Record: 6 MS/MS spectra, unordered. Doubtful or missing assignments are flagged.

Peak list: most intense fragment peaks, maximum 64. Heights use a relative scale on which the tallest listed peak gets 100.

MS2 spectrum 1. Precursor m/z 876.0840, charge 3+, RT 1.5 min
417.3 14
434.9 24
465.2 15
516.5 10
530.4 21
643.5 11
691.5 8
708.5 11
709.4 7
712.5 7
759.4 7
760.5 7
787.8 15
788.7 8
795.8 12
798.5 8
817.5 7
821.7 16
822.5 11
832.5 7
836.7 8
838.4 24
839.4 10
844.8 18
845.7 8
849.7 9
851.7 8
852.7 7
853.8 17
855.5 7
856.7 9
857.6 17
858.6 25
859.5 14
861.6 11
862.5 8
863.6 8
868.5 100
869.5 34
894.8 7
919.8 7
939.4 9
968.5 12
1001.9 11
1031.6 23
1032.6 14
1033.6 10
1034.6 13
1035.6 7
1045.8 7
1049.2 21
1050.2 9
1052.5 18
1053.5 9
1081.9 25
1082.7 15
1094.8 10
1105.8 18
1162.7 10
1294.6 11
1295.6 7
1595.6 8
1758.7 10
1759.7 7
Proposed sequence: FMGEPEFTIDNADQYPQILLER
Match confidence: very high, 99%
Other candidates: n/a
Annotation:
| m/z | ion |
|---|---|
| 417.3 | y3 |
| 530.4 | y4 |
| 643.5 | y5 |
| 868.5 | y7 |
| 434.9 | y7^2 |
| 1031.6 | y8 |
| 516.5 | y8^2 |
| 787.8 | y13^2 |
| 844.8 | y14^2 |
| 968.5 | y16^2 |
| 1081.9 | y18^2 |
| 465.2 | b4 |
| 691.5 | b6 |
| 838.4 | b7 |
| 939.4 | b8 |
| 1052.5 | b9 |
| 1595.6 | b14 |
| 798.5 | b14^2 |
| 1758.7 | b15 |
| 1049.2 | b18^2 |
| 1105.8 | b19^2 |
| 851.7 | y7-17 |
| 839.4 | b7+i |
| 869.5 | y7+i |
| 1032.6 | y8+i |
| 1053.5 | b9+i |
| 1759.7 | b15+i |

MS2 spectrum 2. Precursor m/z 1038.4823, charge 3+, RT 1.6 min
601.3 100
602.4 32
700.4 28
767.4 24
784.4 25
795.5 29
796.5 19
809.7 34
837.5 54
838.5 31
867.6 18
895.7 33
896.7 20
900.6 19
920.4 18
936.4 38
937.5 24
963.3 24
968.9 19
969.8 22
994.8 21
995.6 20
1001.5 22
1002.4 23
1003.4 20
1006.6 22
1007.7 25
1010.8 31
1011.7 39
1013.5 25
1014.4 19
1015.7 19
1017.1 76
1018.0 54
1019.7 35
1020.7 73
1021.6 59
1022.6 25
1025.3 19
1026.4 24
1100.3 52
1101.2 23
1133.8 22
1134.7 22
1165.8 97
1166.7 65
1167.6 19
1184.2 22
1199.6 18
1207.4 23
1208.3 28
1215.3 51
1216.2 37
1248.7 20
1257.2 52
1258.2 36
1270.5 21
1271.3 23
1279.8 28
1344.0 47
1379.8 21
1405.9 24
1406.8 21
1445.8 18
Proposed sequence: LNEAEQVMDM(ox)FGDHFGLNIVHVPAEER
Match confidence: moderate, 80%
Other candidates: LNEAEQVM(ox)DMFGDHFGLNIVHVPAEER [very low, 5%]
The fragments leave the site open.
Annotation, taking the likeliest candidate:
| m/z | ion |
|---|---|
| 601.3 | y5 |
| 700.4 | y6 |
| 837.5 | y7 |
| 936.4 | y8 |
| 809.7 | y14^2 |
| 895.7 | y16^2 |
| 1100.3 | y19^2 |
| 1165.8 | y20^2 |
| 1215.3 | y21^2 |
| 1344.0 | y23^2 |
| 784.4 | b7 |
| 1207.4 | b21^2 |
| 1257.2 | b22^2 |
| 1405.9 | b25^2 |
| 767.4 | b7-17 |
| 1013.5 | b9-17 |
| 602.4 | y5+i |
| 838.5 | y7+i |
| 937.5 | y8+i |
| 1014.4 | b9-17+i |

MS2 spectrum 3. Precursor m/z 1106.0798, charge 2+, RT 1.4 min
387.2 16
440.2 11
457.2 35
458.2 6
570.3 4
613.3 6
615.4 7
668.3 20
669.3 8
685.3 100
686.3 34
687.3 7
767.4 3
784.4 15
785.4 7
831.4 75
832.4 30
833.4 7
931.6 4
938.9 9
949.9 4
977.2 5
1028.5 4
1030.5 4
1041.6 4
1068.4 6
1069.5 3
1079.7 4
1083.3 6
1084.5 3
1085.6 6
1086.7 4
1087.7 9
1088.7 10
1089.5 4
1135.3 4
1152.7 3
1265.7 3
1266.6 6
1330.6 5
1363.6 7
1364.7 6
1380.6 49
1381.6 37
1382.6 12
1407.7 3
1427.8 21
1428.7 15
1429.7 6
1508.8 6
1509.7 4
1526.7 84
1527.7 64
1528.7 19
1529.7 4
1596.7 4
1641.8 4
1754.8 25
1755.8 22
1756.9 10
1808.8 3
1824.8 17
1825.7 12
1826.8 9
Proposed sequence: GGNLMVLPLDQM(ox)LKGGNAPAAK
Match confidence: low, 60%
Other candidates: anything else [low, 40%]
Annotation:
| m/z | ion |
|---|---|
| 457.2 | y5 |
| 1526.7 | y15 |
| 1754.8 | b17 |
| 440.2 | y5-17 |
| 1380.6 | b13-18 |
| 1808.8 | b18-17 |
| 668.3 | b7-17 or y8-17 |
| 685.3 | y8 or b7 |
| 458.2 | y5+i |
| 1381.6 | b13-18+i |
| 1527.7 | y15+i |
| 1755.8 | b17+i |

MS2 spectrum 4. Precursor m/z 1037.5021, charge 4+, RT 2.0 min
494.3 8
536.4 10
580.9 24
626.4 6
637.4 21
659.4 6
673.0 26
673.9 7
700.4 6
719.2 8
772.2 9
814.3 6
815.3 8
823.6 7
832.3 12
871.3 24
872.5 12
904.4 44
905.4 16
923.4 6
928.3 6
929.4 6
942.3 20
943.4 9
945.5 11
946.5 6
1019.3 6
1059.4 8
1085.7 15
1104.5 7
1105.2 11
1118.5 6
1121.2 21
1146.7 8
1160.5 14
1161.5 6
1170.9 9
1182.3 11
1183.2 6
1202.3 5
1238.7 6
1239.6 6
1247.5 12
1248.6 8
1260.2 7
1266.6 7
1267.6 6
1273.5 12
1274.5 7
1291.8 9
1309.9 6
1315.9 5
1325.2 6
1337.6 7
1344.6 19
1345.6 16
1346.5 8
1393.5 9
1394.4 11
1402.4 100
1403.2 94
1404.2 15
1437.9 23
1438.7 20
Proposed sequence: NEQM(ox)AELLSGALAPETLAESFIAVC(cam)GEQLDENGQNLIR
Match confidence: high, 90%
Other candidates: n/a
Annotation:
| m/z | ion |
|---|---|
| 700.4 | y6 |
| 943.4 | y8 |
| 1146.7 | y20^2 |
| 1182.3 | y21^2 |
| 1238.7 | y22^2 |
| 1402.4 | y25^2 |
| 1437.9 | y26^2 |
| 719.2 | b6 |
| 832.3 | b7 |
| 945.5 | b8 |
| 1160.5 | b11 |
| 580.9 | b11^2 |
| 1273.5 | b12 |
| 637.4 | b12^2 |
| 1344.6 | b13 |
| 673.0 | b13^2 |
| 815.3 | b7-17 |
| 928.3 | b8-17 |
| 946.5 | b8+i |
| 1161.5 | b11+i |
| 1274.5 | b12+i |
| 1345.6 | b13+i |

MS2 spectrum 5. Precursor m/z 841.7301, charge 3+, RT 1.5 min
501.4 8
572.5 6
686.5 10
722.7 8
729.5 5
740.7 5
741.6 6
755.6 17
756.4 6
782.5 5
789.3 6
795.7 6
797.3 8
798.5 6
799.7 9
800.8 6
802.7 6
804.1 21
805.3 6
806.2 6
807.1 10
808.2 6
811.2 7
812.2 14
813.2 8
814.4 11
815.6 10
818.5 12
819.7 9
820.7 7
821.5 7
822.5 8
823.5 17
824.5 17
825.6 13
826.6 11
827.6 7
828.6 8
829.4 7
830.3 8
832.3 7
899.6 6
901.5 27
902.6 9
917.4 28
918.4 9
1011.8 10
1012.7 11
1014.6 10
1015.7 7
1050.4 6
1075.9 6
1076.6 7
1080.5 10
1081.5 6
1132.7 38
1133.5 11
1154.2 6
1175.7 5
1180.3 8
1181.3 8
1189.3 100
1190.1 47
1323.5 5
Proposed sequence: AQDDMEQVYDQWLSQNAQLIK
Match confidence: low, 50%
Other candidates: AQDDMEQVYDQWISQNAQLIK [low, 50%]
The sequence fits with Ile and with Leu.
Annotation, taking the likeliest candidate:
| m/z | ion |
|---|---|
| 501.4 | y4 |
| 572.5 | y5 |
| 686.5 | y6 |
| 814.4 | y7 |
| 901.5 | y8 |
| 1014.6 | y9 |
| 722.7 | y12^2 |
| 804.1 | y13^2 |
| 818.5 | b7 |
| 917.4 | b8 |
| 1080.5 | b9 |
| 1323.5 | b11 |
| 755.6 | b12^2 |
| 812.2 | b13^2 |
| 1011.8 | b17^2 |
| 1132.7 | b19^2 |
| 1189.3 | b20^2 |
| 1180.3 | b20-18^2 |
| 902.6 | y8+i |
| 918.4 | b8+i |
| 1015.7 | y9+i |
| 1081.5 | b9+i |

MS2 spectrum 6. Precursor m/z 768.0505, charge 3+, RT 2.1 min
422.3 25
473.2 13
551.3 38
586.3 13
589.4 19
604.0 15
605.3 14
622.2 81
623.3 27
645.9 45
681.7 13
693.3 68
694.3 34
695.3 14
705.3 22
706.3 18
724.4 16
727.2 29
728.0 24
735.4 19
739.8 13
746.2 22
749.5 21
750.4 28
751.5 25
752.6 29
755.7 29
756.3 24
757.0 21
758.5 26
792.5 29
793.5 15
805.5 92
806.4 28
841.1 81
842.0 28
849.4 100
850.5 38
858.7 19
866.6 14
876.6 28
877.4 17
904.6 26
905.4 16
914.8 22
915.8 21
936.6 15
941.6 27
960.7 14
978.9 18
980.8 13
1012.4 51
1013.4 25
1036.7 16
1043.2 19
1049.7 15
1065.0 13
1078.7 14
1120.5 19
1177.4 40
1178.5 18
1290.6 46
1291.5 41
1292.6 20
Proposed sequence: YGVLGVEMEAAGIYGVAAEFGAK
Match confidence: very high, 99%
Other candidates: n/a
Annotation:
| m/z | ion |
|---|---|
| 422.3 | y4 |
| 551.3 | y5 |
| 622.2 | y6 |
| 693.3 | y7 |
| 792.5 | y8 |
| 1012.4 | y10 |
| 1120.5 | b11 |
| 1177.4 | b12 |
| 1290.6 | b13 |
| 645.9 | b13^2 |
| 756.3 | b15^2 |
| 805.5 | b16^2 |
| 841.1 | b17^2 |
| 876.6 | b18^2 |
| 1043.2 | b21^2 |
| 1078.7 | b22^2 |
| 605.3 | y6-17 |
| 589.4 | b6 or b12^2 |
| 849.4 | y9 or b8 |
| 623.3 | y6+i |
| 694.3 | y7+i |
| 793.5 | y8+i |
| 1013.4 | y10+i |
| 1178.5 | b12+i |
| 1291.5 | b13+i |

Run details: The peptides result from digestion with trypsin. The instrument in this experiment was LTQ Orbitrap Velos. Fragment m/z values are accurate only to about 0.5.